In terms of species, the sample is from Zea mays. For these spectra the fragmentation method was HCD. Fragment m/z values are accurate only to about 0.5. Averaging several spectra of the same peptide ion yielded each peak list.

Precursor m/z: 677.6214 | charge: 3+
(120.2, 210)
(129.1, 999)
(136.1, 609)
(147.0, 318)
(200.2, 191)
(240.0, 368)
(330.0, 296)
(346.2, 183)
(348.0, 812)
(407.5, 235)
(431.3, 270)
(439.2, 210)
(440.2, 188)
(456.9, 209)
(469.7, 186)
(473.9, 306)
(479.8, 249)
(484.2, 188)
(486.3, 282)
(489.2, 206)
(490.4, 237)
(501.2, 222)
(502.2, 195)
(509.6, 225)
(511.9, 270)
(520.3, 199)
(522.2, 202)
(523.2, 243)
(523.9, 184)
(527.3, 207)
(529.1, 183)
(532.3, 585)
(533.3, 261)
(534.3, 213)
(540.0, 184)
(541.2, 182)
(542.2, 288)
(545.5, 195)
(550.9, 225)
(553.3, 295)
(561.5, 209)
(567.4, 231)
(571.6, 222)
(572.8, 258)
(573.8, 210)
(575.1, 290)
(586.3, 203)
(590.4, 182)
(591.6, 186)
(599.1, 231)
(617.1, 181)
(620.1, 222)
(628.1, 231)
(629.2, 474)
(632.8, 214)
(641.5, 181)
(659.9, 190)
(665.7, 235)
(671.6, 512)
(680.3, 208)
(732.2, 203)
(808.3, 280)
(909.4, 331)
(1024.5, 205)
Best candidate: EKDEDDM(+15.99)QDTEFGEAKK (very strong)
Molecular formula: C82H127N21O37S
Cleavages seen: 8 of 16
Residues whose order the peaks leave open: E1-D5, M7-Q8, E11-F12, G13-E14, A15-K16
Fragment matches: 129.1 (y1-H2O) | 532.3 (y5) | 671.6 (precursor-H2O³⁺) | 629.2 (b16³⁺) | 240.0 (b2-H2O) | 909.4 (y8) | 147.0 (y1) | 808.3 (y7) | 533.3 (y5 13C) | 120.2 (immonium F) | 1024.5 (y9) | 732.2 (b6) | 484.2 (b4-H2O) | 346.2 (y3) | 617.1 (b5)